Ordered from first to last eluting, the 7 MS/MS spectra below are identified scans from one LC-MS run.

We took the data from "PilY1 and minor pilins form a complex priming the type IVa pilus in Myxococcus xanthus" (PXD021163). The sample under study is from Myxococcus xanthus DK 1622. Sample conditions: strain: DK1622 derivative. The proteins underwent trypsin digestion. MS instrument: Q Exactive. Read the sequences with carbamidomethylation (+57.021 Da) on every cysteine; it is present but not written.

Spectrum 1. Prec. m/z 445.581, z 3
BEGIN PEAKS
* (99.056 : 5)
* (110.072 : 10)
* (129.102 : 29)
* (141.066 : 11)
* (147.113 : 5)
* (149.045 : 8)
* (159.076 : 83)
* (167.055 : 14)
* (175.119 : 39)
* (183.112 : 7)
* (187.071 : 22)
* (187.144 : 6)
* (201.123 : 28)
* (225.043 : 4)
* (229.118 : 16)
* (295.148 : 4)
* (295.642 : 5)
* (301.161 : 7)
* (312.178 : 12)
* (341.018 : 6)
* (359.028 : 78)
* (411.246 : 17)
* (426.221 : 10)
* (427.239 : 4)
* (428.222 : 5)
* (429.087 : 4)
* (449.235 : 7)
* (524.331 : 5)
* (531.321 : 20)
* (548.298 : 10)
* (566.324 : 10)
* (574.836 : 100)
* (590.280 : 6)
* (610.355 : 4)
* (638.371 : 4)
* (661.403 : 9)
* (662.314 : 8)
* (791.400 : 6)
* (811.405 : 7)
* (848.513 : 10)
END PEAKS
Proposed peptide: DASGRPLNIVHR
Posterior probability: 0.99
Molecular formula: C56H95N21O17
Bonds covered: 9 of 11
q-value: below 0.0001
Peaks accounted for:
mz,ion
110.072,H immonium
159.076,a2
175.119,y1
187.071,b2
295.148,y2-NH3
301.161,internal SGR
312.178,y2
411.246,y3
524.331,y4
531.321,y9^2
566.324,y10-NH3^2
574.836,y10^2
610.355,y11^2
638.371,y5
811.405,b8
848.513,y7

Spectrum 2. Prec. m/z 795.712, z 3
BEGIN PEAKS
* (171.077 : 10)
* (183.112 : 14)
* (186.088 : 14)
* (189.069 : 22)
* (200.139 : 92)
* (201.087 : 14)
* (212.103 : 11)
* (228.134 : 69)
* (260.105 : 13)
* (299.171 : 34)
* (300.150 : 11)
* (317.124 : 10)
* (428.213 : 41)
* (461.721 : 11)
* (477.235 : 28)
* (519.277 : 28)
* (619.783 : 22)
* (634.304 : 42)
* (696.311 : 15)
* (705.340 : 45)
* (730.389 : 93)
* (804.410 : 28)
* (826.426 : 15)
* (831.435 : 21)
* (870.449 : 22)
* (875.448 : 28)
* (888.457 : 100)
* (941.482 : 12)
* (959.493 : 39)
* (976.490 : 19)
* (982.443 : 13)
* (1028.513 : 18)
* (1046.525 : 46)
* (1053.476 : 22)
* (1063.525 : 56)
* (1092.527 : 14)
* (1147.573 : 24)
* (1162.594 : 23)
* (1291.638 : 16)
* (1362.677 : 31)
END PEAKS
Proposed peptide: GMAGPGPQGSAAANATSAGTPRPPTY
Posterior probability: 0.99
Molecular formula: C100H157N31O35S
Bonds covered: 13 of 25
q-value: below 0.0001
Peaks accounted for:
mz,ion
186.088,internal QG
189.069,b2
212.103,internal GPG
260.105,b3
317.124,b4
477.235,y4
696.311,b8
730.389,y6
831.435,y7
870.449,y8-H2O
888.457,y8
941.482,y9-H2O
959.493,y9
982.443,b12
1028.513,y10-H2O
1046.525,y10
1053.476,b13
1063.525,y23^2
1147.573,y11

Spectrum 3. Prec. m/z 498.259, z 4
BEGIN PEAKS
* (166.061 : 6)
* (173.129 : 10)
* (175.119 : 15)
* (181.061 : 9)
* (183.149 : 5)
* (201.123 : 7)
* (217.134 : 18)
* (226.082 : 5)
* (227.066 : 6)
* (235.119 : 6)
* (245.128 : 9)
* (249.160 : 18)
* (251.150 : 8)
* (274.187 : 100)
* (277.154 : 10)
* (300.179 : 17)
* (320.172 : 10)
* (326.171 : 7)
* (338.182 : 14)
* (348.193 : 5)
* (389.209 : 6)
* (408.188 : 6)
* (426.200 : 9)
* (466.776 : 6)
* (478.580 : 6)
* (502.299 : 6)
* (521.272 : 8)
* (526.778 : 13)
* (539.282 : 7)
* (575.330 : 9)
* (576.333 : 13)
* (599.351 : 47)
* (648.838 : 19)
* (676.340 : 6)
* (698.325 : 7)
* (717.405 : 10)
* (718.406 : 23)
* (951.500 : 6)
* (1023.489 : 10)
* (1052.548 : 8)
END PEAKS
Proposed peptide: QDLSIHPFTGGTHPLDVR
Posterior probability: 0.99
Molecular formula: C88H136N26O27
Bonds covered: 8 of 17
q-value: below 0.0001
Peaks accounted for:
mz,ion
173.129,internal LS-CO
175.119,y1
201.123,internal LS
217.134,internal PF-CO
226.082,b2-H2O
227.066,b2-NH3
235.119,internal HP
245.128,internal PF
251.150,internal IH
274.187,y2
300.179,y5^2
320.172,internal SIH-H2O
326.171,internal PLD
338.182,internal SIH
426.200,b4-H2O
478.580,y13^3
502.299,y4
526.778,y10^2
539.282,b5-H2O
599.351,y5
648.838,y12^2
676.340,b6-H2O
718.406,y6-H2O
951.500,y9
1052.548,y10

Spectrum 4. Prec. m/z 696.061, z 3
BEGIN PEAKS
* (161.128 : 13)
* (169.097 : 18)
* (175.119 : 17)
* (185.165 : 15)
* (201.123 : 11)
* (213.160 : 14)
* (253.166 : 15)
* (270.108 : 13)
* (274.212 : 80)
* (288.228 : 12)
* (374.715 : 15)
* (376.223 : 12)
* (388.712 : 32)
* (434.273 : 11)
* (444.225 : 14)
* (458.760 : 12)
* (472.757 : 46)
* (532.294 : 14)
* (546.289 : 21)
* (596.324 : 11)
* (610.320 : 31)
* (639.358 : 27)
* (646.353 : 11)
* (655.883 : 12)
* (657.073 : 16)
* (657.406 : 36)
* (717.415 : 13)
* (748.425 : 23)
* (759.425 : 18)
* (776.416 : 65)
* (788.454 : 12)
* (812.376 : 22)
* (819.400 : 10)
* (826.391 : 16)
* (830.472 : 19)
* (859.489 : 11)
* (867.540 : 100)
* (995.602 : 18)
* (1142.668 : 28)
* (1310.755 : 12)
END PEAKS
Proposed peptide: LRPSANHPAFQPLAQGLLR
Posterior probability: 0.90
Molecular formula: C94H152N30O24
Bonds covered: 7 of 18
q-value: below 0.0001
Peaks accounted for:
mz,ion
169.097,internal PA
175.119,y1
253.166,b2-NH3
388.712,b7^2
434.273,y8^2
444.225,internal PAFQ
472.757,b9^2
546.289,b10^2
610.320,b11^2
639.358,b6
655.883,y12^2
657.406,y6
748.425,a7
776.416,b7
867.540,y8
995.602,y9
1142.668,y10
1310.755,y12

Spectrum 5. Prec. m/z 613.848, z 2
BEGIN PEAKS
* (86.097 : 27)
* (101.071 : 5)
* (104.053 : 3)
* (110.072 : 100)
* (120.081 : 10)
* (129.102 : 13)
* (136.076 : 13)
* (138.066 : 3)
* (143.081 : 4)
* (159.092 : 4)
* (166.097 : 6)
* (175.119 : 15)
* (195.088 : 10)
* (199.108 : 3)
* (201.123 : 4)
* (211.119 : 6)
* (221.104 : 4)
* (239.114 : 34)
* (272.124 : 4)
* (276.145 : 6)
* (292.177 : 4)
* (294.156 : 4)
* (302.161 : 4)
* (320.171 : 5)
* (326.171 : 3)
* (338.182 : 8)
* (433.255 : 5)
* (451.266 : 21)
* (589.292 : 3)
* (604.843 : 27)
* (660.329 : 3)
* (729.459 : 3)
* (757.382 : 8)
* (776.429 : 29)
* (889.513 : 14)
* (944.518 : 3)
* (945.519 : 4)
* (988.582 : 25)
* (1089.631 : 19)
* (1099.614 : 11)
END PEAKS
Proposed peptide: HTVLPLDYLR
Posterior probability: 0.99
Molecular formula: C57H91N15O15
Bonds covered: 6 of 9
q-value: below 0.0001
Peaks accounted for:
mz,ion
86.097,L/I immonium
110.072,H immonium
136.076,Y immonium
175.119,y1
201.123,internal TV
211.119,a2
221.104,b2-H2O
239.114,b2
320.171,b3-H2O
326.171,internal PLD
338.182,b3
433.255,b4-H2O
451.266,b4
604.843,precursor-H2O^2
776.429,b7
889.513,y7
988.582,y8
1089.631,y9

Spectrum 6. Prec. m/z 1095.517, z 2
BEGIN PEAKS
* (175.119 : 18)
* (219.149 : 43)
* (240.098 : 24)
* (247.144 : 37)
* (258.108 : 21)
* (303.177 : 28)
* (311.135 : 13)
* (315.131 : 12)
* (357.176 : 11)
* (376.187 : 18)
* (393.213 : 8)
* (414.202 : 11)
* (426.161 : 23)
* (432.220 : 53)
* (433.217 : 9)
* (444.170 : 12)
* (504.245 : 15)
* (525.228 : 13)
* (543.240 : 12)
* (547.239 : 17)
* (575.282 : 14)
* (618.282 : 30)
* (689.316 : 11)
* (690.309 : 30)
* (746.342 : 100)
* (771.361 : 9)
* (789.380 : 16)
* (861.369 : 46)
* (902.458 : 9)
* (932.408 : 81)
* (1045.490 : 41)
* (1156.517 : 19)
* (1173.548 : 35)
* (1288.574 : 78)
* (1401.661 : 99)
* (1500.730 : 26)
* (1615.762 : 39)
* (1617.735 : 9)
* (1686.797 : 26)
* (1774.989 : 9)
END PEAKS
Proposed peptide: FVEQADVLDQLADGAADEGAR
Posterior probability: 0.99
Molecular formula: C92H144N26O36
Bonds covered: 17 of 20
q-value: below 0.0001
Peaks accounted for:
mz,ion
175.119,y1
219.149,a2
240.098,internal EQ-H2O
247.144,b2
258.108,internal EQ
303.177,y3
315.131,internal QAD
357.176,internal VEQ
376.187,b3
432.220,y4
444.170,internal EQAD
504.245,b4
575.282,b5
618.282,y6
689.316,y7
690.309,b6
746.342,y8
771.361,b7-H2O
789.380,b7
861.369,y9
902.458,b8
932.408,y10
1045.490,y11
1156.517,y12-NH3
1173.548,y12
1288.574,y13
1401.661,y14
1500.730,y15
1615.762,y16
1686.797,y17

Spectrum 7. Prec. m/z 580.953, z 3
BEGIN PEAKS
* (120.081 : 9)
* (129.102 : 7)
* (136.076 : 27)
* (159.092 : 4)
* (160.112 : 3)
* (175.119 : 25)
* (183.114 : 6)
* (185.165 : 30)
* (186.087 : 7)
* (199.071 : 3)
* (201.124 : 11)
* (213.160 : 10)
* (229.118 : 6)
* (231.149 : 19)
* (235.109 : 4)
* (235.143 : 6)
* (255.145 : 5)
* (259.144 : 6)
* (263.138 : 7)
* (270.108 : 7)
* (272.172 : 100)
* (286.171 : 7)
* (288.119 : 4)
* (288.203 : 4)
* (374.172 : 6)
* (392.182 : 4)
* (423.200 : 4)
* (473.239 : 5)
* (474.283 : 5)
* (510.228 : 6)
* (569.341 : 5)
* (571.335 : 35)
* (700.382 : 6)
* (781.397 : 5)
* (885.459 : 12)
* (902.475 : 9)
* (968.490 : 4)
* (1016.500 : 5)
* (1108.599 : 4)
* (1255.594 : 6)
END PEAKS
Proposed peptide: EVYVYAMGQEPWLR
Posterior probability: 0.99
Molecular formula: C81H117N19O22S
Bonds covered: 9 of 13
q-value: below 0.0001
Peaks accounted for:
mz,ion
136.076,Y immonium
159.092,W immonium
175.119,y1
201.124,a2
229.118,b2
286.171,y4^2
288.203,y2
374.172,b3-H2O
392.182,b3
473.239,b4-H2O
474.283,y3
571.335,y4
700.382,y5
885.459,y7
1016.500,y8